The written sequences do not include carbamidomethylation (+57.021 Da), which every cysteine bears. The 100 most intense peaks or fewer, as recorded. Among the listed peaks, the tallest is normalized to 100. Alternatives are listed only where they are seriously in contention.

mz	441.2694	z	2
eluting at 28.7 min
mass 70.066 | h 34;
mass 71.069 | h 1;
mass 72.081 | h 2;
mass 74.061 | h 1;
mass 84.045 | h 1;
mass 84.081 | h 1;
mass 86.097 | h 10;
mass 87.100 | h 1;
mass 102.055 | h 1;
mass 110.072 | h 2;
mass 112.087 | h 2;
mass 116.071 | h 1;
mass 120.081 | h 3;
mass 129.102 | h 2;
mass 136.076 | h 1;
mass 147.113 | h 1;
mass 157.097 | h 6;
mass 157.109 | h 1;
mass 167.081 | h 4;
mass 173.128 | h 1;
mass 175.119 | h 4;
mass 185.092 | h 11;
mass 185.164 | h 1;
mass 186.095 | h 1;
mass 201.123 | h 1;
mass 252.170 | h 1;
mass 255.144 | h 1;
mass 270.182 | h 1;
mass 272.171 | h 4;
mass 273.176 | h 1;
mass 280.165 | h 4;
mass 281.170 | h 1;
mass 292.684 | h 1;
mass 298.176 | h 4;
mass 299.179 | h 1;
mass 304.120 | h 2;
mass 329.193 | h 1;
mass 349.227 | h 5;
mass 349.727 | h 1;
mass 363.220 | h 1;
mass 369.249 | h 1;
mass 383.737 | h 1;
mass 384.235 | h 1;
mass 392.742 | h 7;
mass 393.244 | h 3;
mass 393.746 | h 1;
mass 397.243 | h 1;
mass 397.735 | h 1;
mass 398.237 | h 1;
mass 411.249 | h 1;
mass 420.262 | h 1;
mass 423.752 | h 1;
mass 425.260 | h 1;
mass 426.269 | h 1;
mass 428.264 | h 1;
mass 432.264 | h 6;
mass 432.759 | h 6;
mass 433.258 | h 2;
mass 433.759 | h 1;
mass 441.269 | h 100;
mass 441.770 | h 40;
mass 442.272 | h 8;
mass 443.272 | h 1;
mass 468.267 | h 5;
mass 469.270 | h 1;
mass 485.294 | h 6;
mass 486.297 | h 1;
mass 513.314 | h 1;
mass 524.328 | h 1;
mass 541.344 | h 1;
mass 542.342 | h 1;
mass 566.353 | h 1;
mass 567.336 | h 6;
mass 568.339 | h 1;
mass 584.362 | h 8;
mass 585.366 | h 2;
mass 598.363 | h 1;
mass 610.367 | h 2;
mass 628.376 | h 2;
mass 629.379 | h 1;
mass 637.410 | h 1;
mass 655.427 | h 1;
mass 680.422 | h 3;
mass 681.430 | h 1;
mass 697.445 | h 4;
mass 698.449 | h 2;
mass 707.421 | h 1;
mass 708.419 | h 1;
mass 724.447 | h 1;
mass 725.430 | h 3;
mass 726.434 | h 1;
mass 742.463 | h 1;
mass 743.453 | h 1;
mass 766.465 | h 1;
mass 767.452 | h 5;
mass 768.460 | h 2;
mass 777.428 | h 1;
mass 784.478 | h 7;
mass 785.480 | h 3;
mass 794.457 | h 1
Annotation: 175.119 -> y1; 272.171 -> y2; 784.478 -> y6; 392.742 -> y6 2+; 610.367 -> b5; 707.421 -> b6; 157.109 -> y1-H2O; 255.144 -> y2-NH3; 766.465 -> y6-H2O; 767.452 -> y6-NH3; 383.737 -> y6-H2O 2+; 432.264 -> precursor-H2O 2+; 432.759 -> precursor-NH3 2+; 441.269 -> precursor 2+; 513.314 -> ERVK internal; 70.066 -> imm P; 72.081 -> imm V; 84.045 -> imm E-H2O; 84.081 -> imm K-NH3; 102.055 -> imm E; 112.087 -> imm R-NH3; 71.069 -> imm P M+1; 273.176 -> y2 M+1; 384.235 -> y6-H2O 2+ M+1; 393.244 -> y6 2+ M+1; 393.746 -> y6 2+ M+2; 433.258 -> precursor-NH3 2+ M+1; 433.759 -> precursor-NH3 2+ M+2; 441.770 -> precursor 2+ M+1; 442.272 -> precursor 2+ M+2; 708.419 -> b6 M+1; 768.460 -> y6-NH3 M+1; 785.480 -> y6 M+1
Assignment: PERVKPR
Match confidence: 0.25
Also possible: PEKVRPR - 0.20; RPEVKPR - 0.20
The evidence is split between these peptides.

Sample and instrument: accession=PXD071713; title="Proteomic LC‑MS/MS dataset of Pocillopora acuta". Sample from Pocillopora acuta. Recorded for this sample: material: whole larvae (pool of 10); time: stage 4 settler. The proteins were cleaved with trypsin. Fragmentation: HCD; instrument: Q Exactive HF.